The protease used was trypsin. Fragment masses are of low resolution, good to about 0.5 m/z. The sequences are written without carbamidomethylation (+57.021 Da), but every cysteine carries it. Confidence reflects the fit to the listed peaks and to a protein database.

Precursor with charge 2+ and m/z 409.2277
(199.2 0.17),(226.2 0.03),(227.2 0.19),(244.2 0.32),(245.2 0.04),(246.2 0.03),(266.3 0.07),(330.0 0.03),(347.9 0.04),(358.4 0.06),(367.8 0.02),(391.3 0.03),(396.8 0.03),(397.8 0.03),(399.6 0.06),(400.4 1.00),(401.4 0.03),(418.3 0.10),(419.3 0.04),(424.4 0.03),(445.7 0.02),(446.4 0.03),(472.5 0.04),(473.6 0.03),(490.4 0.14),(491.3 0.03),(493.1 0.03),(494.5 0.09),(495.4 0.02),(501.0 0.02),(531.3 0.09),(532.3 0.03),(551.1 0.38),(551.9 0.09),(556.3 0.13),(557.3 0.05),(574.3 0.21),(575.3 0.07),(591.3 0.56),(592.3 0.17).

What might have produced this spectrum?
{"LLTMDPK": 0.85}

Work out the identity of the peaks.
- a2, 199.2
- y2-H2O, 226.2
- b2, 227.2
- y2, 244.2
- precursor-H2O(2+), 400.4
- y4, 490.4
- y4 M+1, 491.3
- b5-H2O, 556.3
- b5-H2O M+1, 557.3
- b5, 574.3
- b5 M+1, 575.3
- y5, 591.3
- y5 M+1, 592.3

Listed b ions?
b2 and b5.